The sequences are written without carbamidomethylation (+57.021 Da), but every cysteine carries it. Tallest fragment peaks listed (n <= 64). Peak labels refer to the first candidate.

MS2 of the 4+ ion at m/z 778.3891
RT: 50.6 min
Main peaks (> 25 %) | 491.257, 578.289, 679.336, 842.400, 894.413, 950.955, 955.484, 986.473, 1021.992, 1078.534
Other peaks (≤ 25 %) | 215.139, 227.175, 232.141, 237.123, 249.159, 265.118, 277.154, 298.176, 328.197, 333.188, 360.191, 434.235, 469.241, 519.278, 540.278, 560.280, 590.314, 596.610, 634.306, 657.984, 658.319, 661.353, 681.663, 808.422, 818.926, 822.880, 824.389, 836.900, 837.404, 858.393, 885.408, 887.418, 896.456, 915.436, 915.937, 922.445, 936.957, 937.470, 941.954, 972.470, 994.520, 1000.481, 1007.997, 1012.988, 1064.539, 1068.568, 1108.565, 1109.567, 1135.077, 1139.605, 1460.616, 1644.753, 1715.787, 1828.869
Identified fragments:
232.141 y2+ +GR
333.188 y3+ +T
434.235 y4+ +T
491.257 y5+ +G
578.289 y6+ +S
679.336 y7+ +T
842.400 y8+ +Y
955.484 y9+ +L
1068.568 y10+ +I
1139.605 y11+ +A
328.197 b4+
540.278 b6+ +PD
887.418 b9+ +AFE
836.900 b16++
894.413 b17++ +D
596.610 b17+++
950.955 b18++ +L
634.306 b18+++
986.473 b19++ +A
657.984 b19+++
1021.992 b20++ +A
681.663 b20+++
1078.534 b21++ +I
1135.077 b22++ +L
560.280 y6-H2O+
824.389 y8-H2O+
937.470 y9-H2O+
469.241 y9-H2O++
885.408 b17-H2O++
941.954 b18-H2O++
1012.988 b20-H2O++
227.175 int(IL)
237.123 int(YT-CO)
249.159 int(LY-CO)
265.118 int(YT)
277.154 int(LY)
658.319 b19+++ M+1
837.404 b16++ M+1
Top candidate: AAGKPDAFETVARQDDDLAAILYTSGTTGR [confident, 99%]
Modified residues: none; Theoretical neutral mass: 3109.5316 Da; Error: -1.4 ppm; Matched intensity: 86%; Cleavages seen: 16 of 29; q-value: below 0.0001; Order taken from the database: A1-K4, P5-D6, A7-E9, T10-D16, G29-R30

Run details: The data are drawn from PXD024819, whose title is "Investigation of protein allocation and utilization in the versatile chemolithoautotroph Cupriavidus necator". The sample is from Cupriavidus necator H16. Sample details: strain: H16 (DSM 428); genome: GCA_000009285.2; material: whole cells; setting: chemostat steady state; medium: minimal medium, ammonium limitation (fructose carbon source); dilution rate: 0.20 per hour. Protease: trypsin. For these measurements the instrument was Q Exactive HF and fragmentation was done by HCD.